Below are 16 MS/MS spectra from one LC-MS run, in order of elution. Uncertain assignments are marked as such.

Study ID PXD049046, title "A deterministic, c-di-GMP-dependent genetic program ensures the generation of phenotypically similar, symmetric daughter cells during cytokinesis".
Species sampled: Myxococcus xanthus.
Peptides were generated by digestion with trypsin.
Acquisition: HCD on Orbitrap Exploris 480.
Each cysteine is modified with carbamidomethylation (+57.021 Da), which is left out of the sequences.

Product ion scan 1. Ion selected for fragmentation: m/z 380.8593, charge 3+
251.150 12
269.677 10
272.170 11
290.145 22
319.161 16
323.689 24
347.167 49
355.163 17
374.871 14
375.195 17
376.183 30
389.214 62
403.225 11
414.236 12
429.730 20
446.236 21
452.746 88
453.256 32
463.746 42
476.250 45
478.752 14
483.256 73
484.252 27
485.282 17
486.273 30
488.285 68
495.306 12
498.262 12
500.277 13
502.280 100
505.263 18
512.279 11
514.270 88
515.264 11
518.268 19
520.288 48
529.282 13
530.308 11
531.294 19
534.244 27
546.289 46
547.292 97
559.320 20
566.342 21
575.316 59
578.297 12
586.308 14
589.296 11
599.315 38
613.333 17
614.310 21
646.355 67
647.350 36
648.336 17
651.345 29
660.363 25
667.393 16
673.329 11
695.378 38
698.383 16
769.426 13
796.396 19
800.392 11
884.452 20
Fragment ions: 512.279 [y4] | 599.315 [y5] | 698.383 [y6] | 769.426 [y7] | 884.452 [y8]
Peptide call: AGQDAVSDHLK (0.90)
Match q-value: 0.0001
Taxon: Myxococcus xanthus
Apparently also in the isolation window: KPAADPAVVDR (3+, m/z 380.21): 290.145 [y2] | 389.214 [y3] | 483.256 [b5] | 488.285 [y4] | 559.320 [y5] | 651.345 [b7]

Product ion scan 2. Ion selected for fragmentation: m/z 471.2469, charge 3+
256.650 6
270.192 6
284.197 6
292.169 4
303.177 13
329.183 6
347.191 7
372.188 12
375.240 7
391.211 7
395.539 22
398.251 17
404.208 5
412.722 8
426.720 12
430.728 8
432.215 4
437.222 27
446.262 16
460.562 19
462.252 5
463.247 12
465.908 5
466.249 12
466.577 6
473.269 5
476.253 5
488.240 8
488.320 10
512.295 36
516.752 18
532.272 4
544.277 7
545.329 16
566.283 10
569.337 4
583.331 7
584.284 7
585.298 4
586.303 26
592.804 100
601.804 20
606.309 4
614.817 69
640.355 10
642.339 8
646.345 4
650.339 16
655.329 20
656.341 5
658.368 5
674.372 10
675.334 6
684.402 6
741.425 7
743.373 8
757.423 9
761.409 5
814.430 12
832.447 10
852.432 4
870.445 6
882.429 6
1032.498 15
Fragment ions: 303.177 [y2] | 432.215 [y3] | 544.277 [y9 2+] | 592.804 [y10 2+] | 395.539 [y10 3+] | 642.339 [y11 2+]
Peptide call: GAVPLRDEAAEQR (0.90)
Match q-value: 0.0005
Taxon: Myxococcus xanthus

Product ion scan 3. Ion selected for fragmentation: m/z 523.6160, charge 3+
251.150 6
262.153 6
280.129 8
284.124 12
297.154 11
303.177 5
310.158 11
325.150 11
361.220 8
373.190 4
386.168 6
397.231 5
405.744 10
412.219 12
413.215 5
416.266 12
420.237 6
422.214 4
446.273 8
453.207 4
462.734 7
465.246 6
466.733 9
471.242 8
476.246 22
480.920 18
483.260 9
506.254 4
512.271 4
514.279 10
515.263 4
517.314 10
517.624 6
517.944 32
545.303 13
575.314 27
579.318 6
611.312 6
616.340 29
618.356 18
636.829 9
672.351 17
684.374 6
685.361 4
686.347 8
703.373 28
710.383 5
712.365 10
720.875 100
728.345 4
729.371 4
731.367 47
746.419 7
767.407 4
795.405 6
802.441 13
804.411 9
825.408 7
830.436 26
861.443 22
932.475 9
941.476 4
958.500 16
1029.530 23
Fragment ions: 303.177 [y2] | 545.303 [y4] | 616.340 [y5] | 731.367 [y6] | 830.436 [y7] | 958.500 [y8] | 1029.530 [y9] | 579.318 [y10 2+] | 636.829 [y11 2+] | 672.351 [y12 2+] | 720.875 [y13 2+] | 480.920 [y13 3+] | 412.219 [b4] | 941.476 [y8-NH3] | 471.242 [y8-NH3 2+] | 712.365 [y13-NH3 2+] | 517.944 [parent-NH3 3+] | 284.124 [internal PAD] | 611.312 [internal PADKAQ]
Peptide call: KPADKAQVDAELQR (0.99)
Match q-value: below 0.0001
Taxon: Myxococcus xanthus
Apparently also in the isolation window: ENVQVDVSR (2+, m/z 523.26): 262.153 [y2] | 361.220 [y3] | 476.246 [y4] | 575.314 [y5] | 703.373 [y6] | 802.441 [y7]

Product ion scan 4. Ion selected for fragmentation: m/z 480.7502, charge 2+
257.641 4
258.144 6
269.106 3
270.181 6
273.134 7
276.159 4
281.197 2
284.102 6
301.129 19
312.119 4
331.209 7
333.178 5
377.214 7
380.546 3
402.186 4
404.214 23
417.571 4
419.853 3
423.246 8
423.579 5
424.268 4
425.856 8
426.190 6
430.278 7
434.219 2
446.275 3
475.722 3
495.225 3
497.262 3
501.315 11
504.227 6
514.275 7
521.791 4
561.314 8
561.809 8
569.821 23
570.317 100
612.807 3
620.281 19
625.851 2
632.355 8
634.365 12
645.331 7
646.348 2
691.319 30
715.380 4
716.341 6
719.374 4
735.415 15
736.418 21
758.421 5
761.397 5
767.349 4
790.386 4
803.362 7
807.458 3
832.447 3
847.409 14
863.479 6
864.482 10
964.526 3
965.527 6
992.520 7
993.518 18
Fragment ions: 434.219 [y3] | 620.281 [y5] | 691.319 [y6] | 790.386 [y7] | 847.409 [y8] | 270.181 [b3]
Peptide call: LGVAGEQMR (0.90)
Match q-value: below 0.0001

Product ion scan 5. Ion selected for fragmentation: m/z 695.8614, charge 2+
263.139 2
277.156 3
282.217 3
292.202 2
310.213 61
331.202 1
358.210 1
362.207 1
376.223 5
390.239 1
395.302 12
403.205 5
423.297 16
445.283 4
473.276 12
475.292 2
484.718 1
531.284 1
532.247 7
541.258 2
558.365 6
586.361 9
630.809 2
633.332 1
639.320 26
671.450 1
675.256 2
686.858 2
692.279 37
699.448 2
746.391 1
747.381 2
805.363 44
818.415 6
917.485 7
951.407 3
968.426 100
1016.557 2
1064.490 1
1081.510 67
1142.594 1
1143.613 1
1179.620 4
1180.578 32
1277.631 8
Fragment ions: 403.205 [y3] | 532.247 [y4] | 692.279 [y5] | 805.363 [y6] | 968.426 [y7] | 484.718 [y7 2+] | 1081.510 [y8] | 541.258 [y8 2+] | 1180.578 [y9] | 1277.631 [y10] | 639.320 [y10 2+] | 310.213 [b3] | 423.297 [b4] | 586.361 [b5] | 699.448 [b6] | 675.256 [y5-NH3] | 951.407 [y7-NH3] | 1064.490 [y8-NH3] | 630.809 [y10-NH3 2+] | 292.202 [b3-H2O] | 282.217 [a3] | 395.302 [a4] | 558.365 [a5] | 671.450 [a6] | 686.858 [parent-H2O 2+] | 277.156 [internal IY] | 376.223 [internal VIY] | 390.239 [internal IYI] | 473.276 [internal PVIY] | 746.391 [internal PVIYIC]
Peptide call: LPVIYICENNR (0.99)
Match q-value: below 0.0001
Taxon: Myxococcus xanthus

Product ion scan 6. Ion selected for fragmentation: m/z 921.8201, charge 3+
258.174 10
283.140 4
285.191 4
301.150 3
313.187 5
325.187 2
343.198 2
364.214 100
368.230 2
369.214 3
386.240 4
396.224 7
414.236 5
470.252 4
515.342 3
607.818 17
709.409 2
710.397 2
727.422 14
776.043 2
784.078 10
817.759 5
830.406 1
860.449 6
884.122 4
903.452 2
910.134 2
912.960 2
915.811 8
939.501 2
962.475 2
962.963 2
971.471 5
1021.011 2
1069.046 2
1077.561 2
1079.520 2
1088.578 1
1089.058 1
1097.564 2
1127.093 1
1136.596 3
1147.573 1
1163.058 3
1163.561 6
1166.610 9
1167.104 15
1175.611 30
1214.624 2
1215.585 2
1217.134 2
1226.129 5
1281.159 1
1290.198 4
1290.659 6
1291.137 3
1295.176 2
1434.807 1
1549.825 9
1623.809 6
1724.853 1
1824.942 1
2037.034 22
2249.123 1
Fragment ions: 515.342 [y4] | 258.174 [y4 2+] | 727.422 [y6] | 364.214 [y6 2+] | 939.501 [y8] | 470.252 [y8 2+] | 1214.624 [y11] | 607.818 [y11 2+] | 971.471 [y17 2+] | 1021.011 [y18 2+] | 1077.561 [y19 2+] | 1127.093 [y20 2+] | 1175.611 [y21 2+] | 1226.129 [y22 2+] | 860.449 [y24 3+] | 884.122 [y25 3+] | 313.187 [b4] | 414.236 [b5] | 1434.807 [b14] | 1549.825 [b15] | 1824.942 [b18] | 912.960 [b18 2+] | 2037.034 [b20] | 2249.123 [b22] | 1217.134 [b24 2+] | 1295.176 [b25 2+] | 709.409 [y6-H2O] | 710.397 [y6-NH3] | 962.475 [y17-H2O 2+] | 962.963 [y17-NH3 2+] | 1069.046 [y19-NH3 2+] | 1166.610 [y21-H2O 2+] | 1167.104 [y21-NH3 2+] | 1281.159 [y24-H2O 2+] | 396.224 [b5-H2O] | 285.191 [a4] | 386.240 [a5] | 915.811 [parent-H2O 3+] | 301.150 [internal AGAT] | 369.214 [internal ATPV]
Peptide call: LAGATPVIVPTREEDGFAPDPDAIRR (0.99)
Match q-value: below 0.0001

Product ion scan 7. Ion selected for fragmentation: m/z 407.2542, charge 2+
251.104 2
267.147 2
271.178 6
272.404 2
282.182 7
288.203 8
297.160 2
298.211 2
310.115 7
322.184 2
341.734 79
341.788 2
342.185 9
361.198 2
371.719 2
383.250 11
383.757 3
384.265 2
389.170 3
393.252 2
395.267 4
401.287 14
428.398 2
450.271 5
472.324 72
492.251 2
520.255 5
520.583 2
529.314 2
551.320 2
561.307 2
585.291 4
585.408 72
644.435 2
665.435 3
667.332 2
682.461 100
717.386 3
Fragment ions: 288.203 [y2] | 401.287 [y3] | 472.324 [y4] | 585.408 [y5] | 682.461 [y6] | 341.734 [y6 2+] | 342.185 [b3] | 271.178 [y2-NH3] | 384.265 [y3-NH3] | 665.435 [y6-NH3] | 282.182 [internal PLA] | 298.211 [internal LAL] | 395.267 [internal PLAL]
Peptide call: MPLALIR (0.99)
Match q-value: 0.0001
Taxon: Myxococcus xanthus

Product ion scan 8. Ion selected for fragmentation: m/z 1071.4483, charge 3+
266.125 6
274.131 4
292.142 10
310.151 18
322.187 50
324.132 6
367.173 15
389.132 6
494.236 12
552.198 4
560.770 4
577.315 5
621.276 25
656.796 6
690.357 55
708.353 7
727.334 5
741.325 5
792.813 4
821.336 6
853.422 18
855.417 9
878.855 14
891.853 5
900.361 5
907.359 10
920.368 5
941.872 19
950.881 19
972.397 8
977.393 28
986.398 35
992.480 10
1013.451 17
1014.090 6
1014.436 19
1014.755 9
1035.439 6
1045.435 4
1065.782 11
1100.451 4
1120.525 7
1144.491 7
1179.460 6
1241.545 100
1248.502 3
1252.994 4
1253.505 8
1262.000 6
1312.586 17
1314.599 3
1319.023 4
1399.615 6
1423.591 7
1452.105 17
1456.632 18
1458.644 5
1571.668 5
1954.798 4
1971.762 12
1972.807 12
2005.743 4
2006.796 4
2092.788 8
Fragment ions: 322.187 [y2] | 494.236 [y4] | 690.357 [y6] | 853.422 [y7] | 1013.451 [y8] | 1144.491 [y9] | 1241.545 [y10] | 621.276 [y10 2+] | 1312.586 [y11] | 656.796 [y11 2+] | 1399.615 [y12] | 1456.632 [y13] | 1571.668 [y14] | 2005.743 [y18] | 2092.788 [y19] | 1179.460 [y21 2+] | 1252.994 [y22 2+] | 1423.591 [y25 2+] | 1452.105 [y26 2+] | 1014.090 [y27 3+] | 310.151 [b3] | 367.173 [b4] | 577.315 [b6] | 708.353 [b7] | 855.417 [b8] | 992.480 [b9] | 1120.525 [b10] | 560.770 [b10 2+] | 741.325 [b14 2+] | 821.336 [b15 2+] | 878.855 [b16 2+] | 907.359 [b17 2+] | 950.881 [b18 2+] | 986.398 [b19 2+] | 1100.451 [b21 2+] | 1262.000 [b23 2+] | 292.142 [b3-H2O] | 941.872 [b18-H2O 2+] | 977.393 [b19-H2O 2+] | 1065.782 [parent-NH3 3+] | 266.125 [internal HQ] | 389.132 [internal PMC] | 552.198 [internal PMCY] | 1253.505 [y22 2+ isotope]
Peptide call: ATHGPLMFHQSGGCCDGSAPMCYPVGDFR (0.99)
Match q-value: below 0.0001

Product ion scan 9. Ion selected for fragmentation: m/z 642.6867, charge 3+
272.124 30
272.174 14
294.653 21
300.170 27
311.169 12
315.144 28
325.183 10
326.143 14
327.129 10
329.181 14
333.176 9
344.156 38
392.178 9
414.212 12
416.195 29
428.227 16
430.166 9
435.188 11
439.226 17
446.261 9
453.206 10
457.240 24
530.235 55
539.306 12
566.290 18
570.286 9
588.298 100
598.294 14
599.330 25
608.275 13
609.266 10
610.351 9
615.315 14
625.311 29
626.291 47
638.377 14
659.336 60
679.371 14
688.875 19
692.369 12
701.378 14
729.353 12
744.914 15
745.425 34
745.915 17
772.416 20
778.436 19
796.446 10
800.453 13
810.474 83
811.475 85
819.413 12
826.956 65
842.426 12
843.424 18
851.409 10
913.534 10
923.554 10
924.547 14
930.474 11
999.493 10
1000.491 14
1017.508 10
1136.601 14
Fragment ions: 588.298 [y6] | 294.653 [y6 2+] | 659.336 [y7] | 772.416 [y8] | 930.474 [y10] | 1017.508 [y11] | 701.378 [y15 2+] | 311.169 [b3] | 638.377 [b6] | 796.446 [b8] | 570.286 [y6-H2O] | 428.227 [y9-H2O 2+] | 457.240 [y10-NH3 2+] | 999.493 [y11-H2O] | 1000.491 [y11-NH3] | 692.369 [y15-H2O 2+] | 778.436 [b8-H2O] | 1136.601 [b12-H2O] | 325.183 [internal PNL] | 329.181 [internal NLT] | 610.351 [internal PNLTLA]
Peptide call: VPNLTLASLSGTLAPGDTAK (0.90)
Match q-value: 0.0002
Apparently also in the isolation window: DGVYLDVTHIPAPVLDAK (3+, m/z 641.68): 272.124 [b3] | 333.176 [y3] | 435.188 [b4] | 446.261 [y4] | 923.554 [y9]

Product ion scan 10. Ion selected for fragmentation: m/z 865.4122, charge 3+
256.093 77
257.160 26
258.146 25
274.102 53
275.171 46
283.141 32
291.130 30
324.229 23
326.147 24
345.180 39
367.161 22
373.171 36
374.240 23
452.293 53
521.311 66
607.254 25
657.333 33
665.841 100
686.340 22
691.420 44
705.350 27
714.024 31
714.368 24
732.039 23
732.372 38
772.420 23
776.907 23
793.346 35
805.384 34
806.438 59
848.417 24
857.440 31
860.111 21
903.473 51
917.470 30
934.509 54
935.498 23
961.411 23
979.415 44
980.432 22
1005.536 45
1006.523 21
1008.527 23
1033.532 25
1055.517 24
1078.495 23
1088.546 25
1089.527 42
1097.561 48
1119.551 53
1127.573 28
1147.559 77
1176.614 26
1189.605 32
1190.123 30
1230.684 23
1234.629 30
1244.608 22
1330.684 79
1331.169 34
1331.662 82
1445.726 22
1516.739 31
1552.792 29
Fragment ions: 275.171 [y2] | 374.240 [y3] | 521.311 [y4] | 691.420 [y6] | 806.438 [y7] | 934.509 [y8] | 1005.536 [y9] | 1330.684 [y12] | 665.841 [y12 2+] | 1445.726 [y13] | 1516.739 [y14] | 274.102 [b3] | 373.171 [b4] | 793.346 [b8] | 979.415 [b9] | 1078.495 [b10] | 257.160 [y2-H2O] | 258.146 [y2-NH3] | 917.470 [y8-NH3] | 657.333 [y12-NH3 2+] | 256.093 [b3-H2O] | 961.411 [b9-H2O] | 326.147 [internal PNN]
Peptide call: DTGVSADFWVADPNNAQDGIFVQK (0.99)
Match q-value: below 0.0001
Taxon: Myxococcus xanthus

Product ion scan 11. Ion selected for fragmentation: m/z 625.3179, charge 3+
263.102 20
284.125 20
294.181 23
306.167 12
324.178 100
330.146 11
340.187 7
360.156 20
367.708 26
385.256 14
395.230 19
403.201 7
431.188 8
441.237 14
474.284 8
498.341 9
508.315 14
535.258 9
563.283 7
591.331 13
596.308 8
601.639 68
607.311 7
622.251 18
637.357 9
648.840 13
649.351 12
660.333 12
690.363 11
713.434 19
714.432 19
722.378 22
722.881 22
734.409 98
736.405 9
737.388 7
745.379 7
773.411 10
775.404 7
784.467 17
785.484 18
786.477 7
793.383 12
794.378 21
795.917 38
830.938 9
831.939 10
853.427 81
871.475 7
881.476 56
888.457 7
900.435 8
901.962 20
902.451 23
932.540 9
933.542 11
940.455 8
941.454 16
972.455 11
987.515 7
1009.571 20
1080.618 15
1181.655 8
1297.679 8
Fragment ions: 294.181 [y2] | 395.230 [y3] | 508.315 [y4] | 637.357 [y5] | 734.409 [y6] | 367.708 [y6 2+] | 881.476 [y7] | 441.237 [y7 2+] | 1009.571 [y8] | 1080.618 [y9] | 1181.655 [y10] | 591.331 [y10 2+] | 648.840 [y11 2+] | 722.378 [y12 2+] | 795.917 [y13 2+] | 853.427 [y14 2+] | 901.962 [y15 2+] | 601.639 [y15 3+] | 284.125 [b3] | 431.188 [b4] | 263.102 [internal DF] | 340.187 [internal PEI] | 360.156 [internal PDF] | 622.251 [internal PDFFD] | 722.881 [y12 2+ isotope]
Peptide call: APDFFDTAKFPEITFK (0.99)
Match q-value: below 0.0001
Apparently also in the isolation window: AHIEGVEGFFASQLPLR (3+, m/z 624.33): 385.256 [y3] | 498.341 [y4] | 713.434 [y6] | 784.467 [y7] | 793.383 [b8] | 940.455 [b9]

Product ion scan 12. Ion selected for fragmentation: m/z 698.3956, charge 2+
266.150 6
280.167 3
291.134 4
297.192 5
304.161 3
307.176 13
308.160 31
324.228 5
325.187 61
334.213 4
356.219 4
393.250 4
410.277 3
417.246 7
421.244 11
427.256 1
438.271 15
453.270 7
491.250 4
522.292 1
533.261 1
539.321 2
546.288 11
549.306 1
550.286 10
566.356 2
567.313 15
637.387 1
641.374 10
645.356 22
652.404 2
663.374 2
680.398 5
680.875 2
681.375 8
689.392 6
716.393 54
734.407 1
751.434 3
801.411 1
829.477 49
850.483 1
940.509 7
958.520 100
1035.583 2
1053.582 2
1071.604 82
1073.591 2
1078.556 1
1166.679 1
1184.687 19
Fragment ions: 304.161 [y2] | 417.246 [y3] | 546.288 [y4] | 645.356 [y5] | 716.393 [y6] | 829.477 [y7] | 958.520 [y8] | 1071.604 [y9] | 1184.687 [y10] | 641.374 [y11 2+] | 325.187 [b3] | 438.271 [b4] | 567.313 [b5] | 680.398 [b6] | 751.434 [b7] | 940.509 [y8-H2O] | 1166.679 [y10-H2O] | 307.176 [b3-H2O] | 308.160 [b3-NH3] | 421.244 [b4-NH3] | 549.306 [b5-H2O] | 550.286 [b5-NH3] | 663.374 [b6-NH3] | 734.407 [b7-NH3] | 297.192 [a3] | 410.277 [a4] | 539.321 [a5] | 652.404 [a6] | 689.392 [parent-H2O 2+] | 324.228 [internal PLL] | 356.219 [internal LLE] | 427.256 [internal LEIA] | 453.270 [internal PLLE] | 566.356 [internal PLLEI] | 637.387 [internal PLLEIA]
Peptide call: NPLLEIAVELER (0.99)
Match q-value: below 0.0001

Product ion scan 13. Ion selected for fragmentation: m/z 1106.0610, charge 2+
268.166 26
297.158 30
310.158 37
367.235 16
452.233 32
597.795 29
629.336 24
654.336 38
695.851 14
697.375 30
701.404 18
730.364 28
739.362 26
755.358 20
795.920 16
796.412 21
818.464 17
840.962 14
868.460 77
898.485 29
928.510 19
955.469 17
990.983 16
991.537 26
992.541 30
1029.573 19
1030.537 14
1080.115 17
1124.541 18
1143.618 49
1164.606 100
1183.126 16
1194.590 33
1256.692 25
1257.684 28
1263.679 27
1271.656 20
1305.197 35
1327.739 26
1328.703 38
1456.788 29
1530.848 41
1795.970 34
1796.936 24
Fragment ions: 701.404 [y6] | 928.510 [y8] | 1029.573 [y9] | 1143.618 [y10] | 1256.692 [y11] | 1327.739 [y12] | 1456.788 [y13] | 1795.970 [y16] | 898.485 [y16 2+] | 755.358 [b7] | 840.962 [y15-H2O 2+] | 990.983 [y18-NH3 2+] | 1257.684 [y11 isotope]
Peptide call: NVSDPLEEALNTLNGVEQLR (0.90)
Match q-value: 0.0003

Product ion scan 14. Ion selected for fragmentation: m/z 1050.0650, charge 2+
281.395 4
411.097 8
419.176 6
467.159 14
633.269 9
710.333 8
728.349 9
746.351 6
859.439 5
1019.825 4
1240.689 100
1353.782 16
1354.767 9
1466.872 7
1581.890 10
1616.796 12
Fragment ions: 1240.689 [y11] | 1353.782 [y12] | 1466.872 [y13] | 1581.890 [y14] | 419.176 [b4] | 633.269 [b6] | 746.351 [b7] | 859.439 [b8] | 728.349 [b7-H2O]
Peptide call: TTTDVDLLPVQLTDALLDR (0.90)
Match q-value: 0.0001

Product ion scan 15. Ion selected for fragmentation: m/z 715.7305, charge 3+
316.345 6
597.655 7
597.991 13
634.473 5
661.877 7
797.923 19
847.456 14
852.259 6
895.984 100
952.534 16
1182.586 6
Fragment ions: 797.923 [y14 2+] | 847.456 [y15 2+] | 895.984 [y16 2+] | 952.534 [y17 2+]
Peptide call: AAVLPVSADIAFALVNDFRR (0.60) or something else (0.40)

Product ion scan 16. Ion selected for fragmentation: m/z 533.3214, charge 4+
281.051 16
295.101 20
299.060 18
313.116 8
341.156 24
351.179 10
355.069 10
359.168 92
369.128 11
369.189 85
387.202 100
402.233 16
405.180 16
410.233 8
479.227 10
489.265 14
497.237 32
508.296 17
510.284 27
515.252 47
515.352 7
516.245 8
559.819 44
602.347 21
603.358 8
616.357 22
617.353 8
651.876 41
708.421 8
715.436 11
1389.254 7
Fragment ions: 402.233 [y4] | 489.265 [y5] | 602.347 [y6] | 715.436 [y7] | 510.284 [b9 2+] | 559.819 [b10 2+] | 616.357 [b11 2+] | 651.876 [b12 2+] | 708.421 [b13 2+]
Peptide call: LRELGLHEAVLALLLSPSAK (0.90)
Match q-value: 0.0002
Taxon: Myxococcus xanthus